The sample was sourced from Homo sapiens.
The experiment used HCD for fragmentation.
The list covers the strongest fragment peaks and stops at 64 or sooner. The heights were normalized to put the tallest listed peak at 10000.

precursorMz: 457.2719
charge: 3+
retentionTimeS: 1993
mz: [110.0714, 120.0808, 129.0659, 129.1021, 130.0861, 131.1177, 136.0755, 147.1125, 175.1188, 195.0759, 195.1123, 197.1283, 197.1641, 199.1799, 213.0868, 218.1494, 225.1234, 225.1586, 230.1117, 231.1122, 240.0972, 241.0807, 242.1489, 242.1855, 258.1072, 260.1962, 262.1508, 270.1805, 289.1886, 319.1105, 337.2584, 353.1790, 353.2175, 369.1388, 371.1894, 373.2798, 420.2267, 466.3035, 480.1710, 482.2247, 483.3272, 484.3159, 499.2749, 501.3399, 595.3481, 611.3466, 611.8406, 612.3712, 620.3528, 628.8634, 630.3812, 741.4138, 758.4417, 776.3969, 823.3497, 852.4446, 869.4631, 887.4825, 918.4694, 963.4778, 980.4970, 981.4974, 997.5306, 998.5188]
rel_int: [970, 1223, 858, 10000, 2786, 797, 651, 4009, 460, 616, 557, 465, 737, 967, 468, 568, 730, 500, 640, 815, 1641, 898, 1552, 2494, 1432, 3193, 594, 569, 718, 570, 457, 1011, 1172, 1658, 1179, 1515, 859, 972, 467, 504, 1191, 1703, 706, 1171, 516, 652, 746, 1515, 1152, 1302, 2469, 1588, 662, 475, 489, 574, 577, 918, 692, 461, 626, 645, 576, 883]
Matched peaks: 147.1125 [y1 +K]; 260.1962 [y2 +L]; 373.2798 [y3 +L]; 501.3399 [y4 +Q]; 630.3812 [y5 +E]; 758.4417 [y6 +Q]; 887.4825 [y7 +E]; 628.8634 [y10^2 +KLQ]; 242.1855 [b2 +LK]; 483.3272 [b4 +LQ]; 612.3712 [b5 +E]; 869.4631 [b7 +QE]; 997.5306 [b8 +Q]; 129.1021 [y1-18]; 130.0861 [y1-17]; 484.3159 [y4-17]; 741.4138 [y6-17]; 998.5188 [y8-17]; 620.3528 [y10-17^2]; 225.1586 [b2-17]; 337.2584 [b3-18]; 466.3035 [b4-17]; 595.3481 [b5-17]; 852.4446 [b7-17]; 980.4970 [b8-17]; 230.1117 [internal-QE-28]; 240.0972 [internal-QE-18]; 242.1489 [internal-LQ]; 258.1072 [internal-QE]; 353.1790 [internal-LQE-18]; 371.1894 [internal-LQE]; 981.4974 [b8-17 M+1]
First choice: LKLQEQEQLLK
Est. probability: 0.99
Modifications: none; Calculated monoisotopic mass: 1368.7977 Da; Error: -2.8 ppm; Intensity explained: 69%; From protein: Guanylate-binding protein 1 (GBP1, P32455); Position in protein: 552-562; Organism: Homo sapiens; Neutral mass: 1368.794 Da